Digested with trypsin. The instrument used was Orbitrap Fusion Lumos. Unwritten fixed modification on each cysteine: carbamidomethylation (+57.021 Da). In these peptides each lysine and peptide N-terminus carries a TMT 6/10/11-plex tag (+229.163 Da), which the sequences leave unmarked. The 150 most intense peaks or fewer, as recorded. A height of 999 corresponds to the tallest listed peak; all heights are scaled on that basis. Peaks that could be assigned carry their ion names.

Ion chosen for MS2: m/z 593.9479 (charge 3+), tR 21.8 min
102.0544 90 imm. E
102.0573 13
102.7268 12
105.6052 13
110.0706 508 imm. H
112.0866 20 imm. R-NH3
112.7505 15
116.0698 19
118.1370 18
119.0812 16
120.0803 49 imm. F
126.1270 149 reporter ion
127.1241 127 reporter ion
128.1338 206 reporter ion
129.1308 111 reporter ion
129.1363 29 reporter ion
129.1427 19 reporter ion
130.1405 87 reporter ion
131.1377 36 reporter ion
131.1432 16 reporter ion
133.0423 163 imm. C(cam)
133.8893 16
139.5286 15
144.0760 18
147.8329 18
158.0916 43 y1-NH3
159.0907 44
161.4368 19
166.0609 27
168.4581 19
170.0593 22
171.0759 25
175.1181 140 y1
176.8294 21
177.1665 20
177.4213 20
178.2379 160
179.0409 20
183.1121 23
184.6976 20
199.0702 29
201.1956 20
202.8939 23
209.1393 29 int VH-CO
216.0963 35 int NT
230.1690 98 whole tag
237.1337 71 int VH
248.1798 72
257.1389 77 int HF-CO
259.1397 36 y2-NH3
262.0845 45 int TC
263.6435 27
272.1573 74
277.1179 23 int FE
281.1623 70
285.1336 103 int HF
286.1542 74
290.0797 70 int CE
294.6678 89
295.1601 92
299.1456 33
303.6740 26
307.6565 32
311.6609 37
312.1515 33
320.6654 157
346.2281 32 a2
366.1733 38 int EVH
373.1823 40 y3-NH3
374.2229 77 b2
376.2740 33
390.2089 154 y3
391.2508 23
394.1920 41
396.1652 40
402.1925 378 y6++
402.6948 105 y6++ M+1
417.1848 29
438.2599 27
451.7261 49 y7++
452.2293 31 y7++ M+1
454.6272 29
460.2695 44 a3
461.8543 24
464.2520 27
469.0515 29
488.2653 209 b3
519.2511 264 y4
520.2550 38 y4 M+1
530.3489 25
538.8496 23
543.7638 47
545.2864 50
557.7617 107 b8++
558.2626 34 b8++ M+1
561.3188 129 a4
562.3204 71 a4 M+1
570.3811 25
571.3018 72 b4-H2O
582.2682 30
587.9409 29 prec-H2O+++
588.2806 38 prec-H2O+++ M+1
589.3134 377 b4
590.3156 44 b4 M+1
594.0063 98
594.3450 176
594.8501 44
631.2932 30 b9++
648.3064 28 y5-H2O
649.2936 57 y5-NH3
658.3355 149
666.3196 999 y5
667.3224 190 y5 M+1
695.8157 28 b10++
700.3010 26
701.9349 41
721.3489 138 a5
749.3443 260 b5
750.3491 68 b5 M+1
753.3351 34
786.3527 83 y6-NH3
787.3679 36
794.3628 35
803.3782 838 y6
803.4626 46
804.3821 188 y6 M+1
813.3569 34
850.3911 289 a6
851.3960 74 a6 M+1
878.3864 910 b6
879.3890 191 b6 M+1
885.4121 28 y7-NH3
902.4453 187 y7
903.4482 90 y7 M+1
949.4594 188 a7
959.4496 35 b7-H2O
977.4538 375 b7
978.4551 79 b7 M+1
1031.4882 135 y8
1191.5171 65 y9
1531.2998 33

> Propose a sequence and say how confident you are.
GSNTCEVHFENTR
Reliability: secure, 99%
Alternatives: -

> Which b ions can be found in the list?
b2, b3, b4, b5, b6, b7, b8, b9 and b10.